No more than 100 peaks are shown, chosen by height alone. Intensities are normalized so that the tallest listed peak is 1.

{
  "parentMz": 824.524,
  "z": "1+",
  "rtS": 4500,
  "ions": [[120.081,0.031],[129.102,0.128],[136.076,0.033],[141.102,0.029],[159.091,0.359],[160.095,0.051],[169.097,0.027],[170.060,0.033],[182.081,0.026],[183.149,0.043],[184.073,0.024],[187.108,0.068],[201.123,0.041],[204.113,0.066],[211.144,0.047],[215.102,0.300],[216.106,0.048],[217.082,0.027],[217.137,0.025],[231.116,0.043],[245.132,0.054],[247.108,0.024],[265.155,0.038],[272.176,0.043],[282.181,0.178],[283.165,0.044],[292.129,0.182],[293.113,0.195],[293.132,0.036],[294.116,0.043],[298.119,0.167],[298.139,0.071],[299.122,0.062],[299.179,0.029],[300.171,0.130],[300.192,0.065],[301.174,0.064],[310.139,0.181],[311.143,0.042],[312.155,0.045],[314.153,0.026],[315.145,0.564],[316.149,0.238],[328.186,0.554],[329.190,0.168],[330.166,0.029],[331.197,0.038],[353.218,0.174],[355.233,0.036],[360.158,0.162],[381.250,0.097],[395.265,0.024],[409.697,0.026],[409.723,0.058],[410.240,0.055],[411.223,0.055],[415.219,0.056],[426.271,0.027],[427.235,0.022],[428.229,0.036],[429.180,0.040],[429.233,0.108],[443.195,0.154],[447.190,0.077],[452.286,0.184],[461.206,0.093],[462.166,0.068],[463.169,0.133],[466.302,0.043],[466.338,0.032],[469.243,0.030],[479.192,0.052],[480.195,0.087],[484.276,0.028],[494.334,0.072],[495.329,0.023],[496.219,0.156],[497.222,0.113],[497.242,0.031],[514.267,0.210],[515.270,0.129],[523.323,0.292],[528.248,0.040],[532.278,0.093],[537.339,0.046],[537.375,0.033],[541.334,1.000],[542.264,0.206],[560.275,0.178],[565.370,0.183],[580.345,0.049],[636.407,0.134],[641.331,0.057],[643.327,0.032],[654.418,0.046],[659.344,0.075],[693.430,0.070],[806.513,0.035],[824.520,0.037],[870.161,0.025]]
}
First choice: VAIPLAAGL
Confidence: probable, 95%
Modifications: none
Share of listed intensity explained: 18%
Cleavages seen: 7 of 8
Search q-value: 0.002
Protein match: Dolichol phosphate-mannose biosynthesis regulatory protein (DPM2, O94777)
Species: Homo sapiens
What each peak is:
ion	m/z
y6	541.334
b6	565.370
b7	636.407
b4	381.250
b5	494.334
b8	693.430
y7	654.418
y4	331.197
precursor	824.520
precursor-H2O	806.513
a6	537.375
a5	466.338

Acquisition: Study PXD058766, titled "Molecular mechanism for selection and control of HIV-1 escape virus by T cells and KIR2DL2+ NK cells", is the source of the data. The study covers Homo sapiens and Human immunodeficiency virus 1. Recorded for this sample: strain: CD4.221-C*12:02; material: B lymphoblastoid cells; treatment: HIV-1 NL4-3 PolV472A infection; genotype: virus Pol V472A mutant; time: 3 days post infection; extract: HLA class I peptides (W6/32 immunoprecipitation); fraction: odd fraction pool. No protease was used to prepare these peptides. Data acquired on Q Exactive HF.